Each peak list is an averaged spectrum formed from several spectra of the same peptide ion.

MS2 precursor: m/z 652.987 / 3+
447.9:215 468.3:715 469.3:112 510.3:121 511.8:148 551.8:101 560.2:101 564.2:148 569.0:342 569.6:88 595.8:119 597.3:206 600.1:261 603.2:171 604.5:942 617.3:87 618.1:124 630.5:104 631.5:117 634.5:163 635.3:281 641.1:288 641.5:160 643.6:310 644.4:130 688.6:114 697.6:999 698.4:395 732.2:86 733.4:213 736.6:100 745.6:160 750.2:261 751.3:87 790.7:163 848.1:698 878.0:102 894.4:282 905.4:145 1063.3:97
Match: FDDDAWANKPVTEPPVR
P(correct): 99%
Also possible: none
Chemical formula: C88H129N23O28
Monoisotopic mass: 1955.9377 Da
Backbone bonds with an ion: 12 of 16
Residues the ladder does not order: P10-V11, P14-R17
Labelled peaks:
y8++: 447.9
y4: 468.3
y4 iso1: 469.3
y9++: 511.8
b5: 564.2
y10++: 569.0
y5: 597.3
y11++: 604.5
b11++: 630.5
y12++: 697.6
y6: 698.4
b6-H2O: 732.2
y13++: 733.4
b13++: 745.6
b6: 750.2
b6 iso1: 751.3
y14++: 790.7
y15++: 848.1
y8: 894.4
y16++: 905.4

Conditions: The sample originates from Schizosaccharomyces pombe. Fragmented by CID. MS2 resolution: low (0.5 m/z tolerance).